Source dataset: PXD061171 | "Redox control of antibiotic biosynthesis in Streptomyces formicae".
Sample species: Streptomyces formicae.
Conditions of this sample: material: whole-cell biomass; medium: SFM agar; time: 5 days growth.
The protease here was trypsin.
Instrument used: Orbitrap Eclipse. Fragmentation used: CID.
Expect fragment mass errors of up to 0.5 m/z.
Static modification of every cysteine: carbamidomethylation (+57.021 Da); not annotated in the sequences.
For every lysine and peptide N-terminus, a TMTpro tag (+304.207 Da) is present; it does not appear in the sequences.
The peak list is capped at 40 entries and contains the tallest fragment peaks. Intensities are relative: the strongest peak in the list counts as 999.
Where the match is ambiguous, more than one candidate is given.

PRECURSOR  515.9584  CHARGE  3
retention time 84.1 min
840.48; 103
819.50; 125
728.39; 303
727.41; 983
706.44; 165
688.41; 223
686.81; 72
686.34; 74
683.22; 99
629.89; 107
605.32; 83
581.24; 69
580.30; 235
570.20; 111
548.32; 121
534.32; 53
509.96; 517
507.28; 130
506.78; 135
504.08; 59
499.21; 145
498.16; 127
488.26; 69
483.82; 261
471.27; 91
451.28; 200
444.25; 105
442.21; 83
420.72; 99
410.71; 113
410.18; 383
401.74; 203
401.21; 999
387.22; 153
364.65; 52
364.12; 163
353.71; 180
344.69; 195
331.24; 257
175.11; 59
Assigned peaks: 175.11 y1 | 364.12 y5^2 | 401.21 b5-H2O^2 | 410.18 b5^2 | 420.72 y6^2 | 451.28 y3 | 471.27 y7^2 | 483.82 b6^2 | 506.78 y8^2 | 509.96 parent-H2O^3 | 534.32 b2 | 548.32 b7^2 | 580.30 y4 | 581.24 y4 isotope | 605.32 b3 | 629.89 b8^2 | 686.34 b9^2 | 688.41 b4-H2O | 706.44 b4 | 727.41 y5 | 728.39 y5 isotope | 819.50 b5 | 840.48 y6
Sequence: TQATIFEYIR
How sure: 50%
Also possible: TQATIFEYLR [50%]
Mass alone cannot separate the I and L versions.
Observed mass: 1544.853 Da